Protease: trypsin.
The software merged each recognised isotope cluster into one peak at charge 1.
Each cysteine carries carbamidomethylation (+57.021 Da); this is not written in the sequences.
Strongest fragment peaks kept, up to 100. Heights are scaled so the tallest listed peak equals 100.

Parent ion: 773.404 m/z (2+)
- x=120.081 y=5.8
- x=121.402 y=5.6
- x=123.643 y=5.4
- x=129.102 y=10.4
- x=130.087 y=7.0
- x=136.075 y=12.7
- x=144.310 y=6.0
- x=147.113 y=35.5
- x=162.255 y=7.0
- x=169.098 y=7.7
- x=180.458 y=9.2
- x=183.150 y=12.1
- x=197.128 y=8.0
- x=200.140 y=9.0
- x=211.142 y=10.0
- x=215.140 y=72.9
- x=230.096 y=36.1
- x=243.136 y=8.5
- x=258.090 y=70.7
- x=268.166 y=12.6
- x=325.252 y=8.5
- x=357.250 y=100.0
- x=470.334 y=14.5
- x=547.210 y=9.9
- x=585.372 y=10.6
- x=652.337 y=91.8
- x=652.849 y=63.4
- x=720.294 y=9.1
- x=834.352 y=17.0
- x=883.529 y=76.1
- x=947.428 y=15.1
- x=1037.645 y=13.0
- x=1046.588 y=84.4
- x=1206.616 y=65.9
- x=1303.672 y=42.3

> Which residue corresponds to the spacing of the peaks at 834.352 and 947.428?
The gap equals 113.076 and corresponds to leucine or isoleucine (L/I), which has a residue mass of 113.084.

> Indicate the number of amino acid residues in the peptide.
Residue count: 13.

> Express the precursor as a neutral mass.
The neutral mass is 1544.793 Da, from (m/z − 1.00728) × 2.

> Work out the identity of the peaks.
[(147.113, "y1"), (357.250, "y3"), (470.334, "y4"), (883.529, "y8"), (1046.588, "y9"), (1206.616, "y10"), (1303.672, "y11"), (652.337, "y11++"), (243.136, "b2"), (720.294, "b6"), (834.352, "b7"), (947.428, "b8"), (129.102, "y1-H2O"), (130.087, "y1-NH3"), (215.140, "a2"), (183.150, "internal-LP-CO"), (211.142, "internal-LP"), (230.096, "internal-PC-CO"), (258.090, "internal-PC"), (136.075, "imm. Y")]

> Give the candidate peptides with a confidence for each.
#1 ELPCYGNLELPLK, probability 99%

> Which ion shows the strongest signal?
m/z 357.250 represents y3, namely the last 3 residues (PLK), charge 1+.